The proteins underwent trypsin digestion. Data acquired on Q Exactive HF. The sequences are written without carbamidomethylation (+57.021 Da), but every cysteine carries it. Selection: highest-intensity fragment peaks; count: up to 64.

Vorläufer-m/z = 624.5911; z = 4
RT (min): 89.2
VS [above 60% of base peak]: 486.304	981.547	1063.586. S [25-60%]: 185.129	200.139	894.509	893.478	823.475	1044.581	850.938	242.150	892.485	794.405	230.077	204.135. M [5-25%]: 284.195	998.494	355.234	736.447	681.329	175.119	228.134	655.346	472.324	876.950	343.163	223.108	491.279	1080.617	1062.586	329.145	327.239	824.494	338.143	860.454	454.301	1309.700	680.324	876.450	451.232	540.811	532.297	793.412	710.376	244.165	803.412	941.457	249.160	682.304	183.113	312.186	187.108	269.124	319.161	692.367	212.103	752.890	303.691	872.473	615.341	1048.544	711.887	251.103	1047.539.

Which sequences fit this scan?
LAVAPNGSISYINDVSASIHPITR
P(correct): 90%

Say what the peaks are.
* 175.119 = y1
* 185.129 = b2
* 187.108 = int. VS
* 200.139 = int. IN-CO
* 212.103 = int. PN
* 223.108 = int. SY-CO
* 228.134 = int. IN
* 230.077 = int. ND
* 242.150 = int. AVA
* 251.103 = int. SY
* 269.124 = int. PNG
* 284.195 = b3
* 312.186 = y5++
* 327.239 = a4
* 329.145 = int. NDV
* 343.163 = int. IND
* 355.234 = b4
* 486.304 = y4
* 491.279 = y9++
* 532.297 = y10-NH3++
* 540.811 = y10++
* 655.346 = y12++
* 692.367 = b8-H2O
* 710.376 = b8
* 711.887 = y13++
* 736.447 = y6
* 823.475 = b9
* 892.485 = b10-H2O
* 893.478 = y16++
* 894.509 = y8
* 981.547 = y9
* 1063.586 = y10-NH3
* 1080.617 = y10

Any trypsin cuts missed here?
The peptide contains none.

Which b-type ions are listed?
b2, b3, b4, b8 and b9.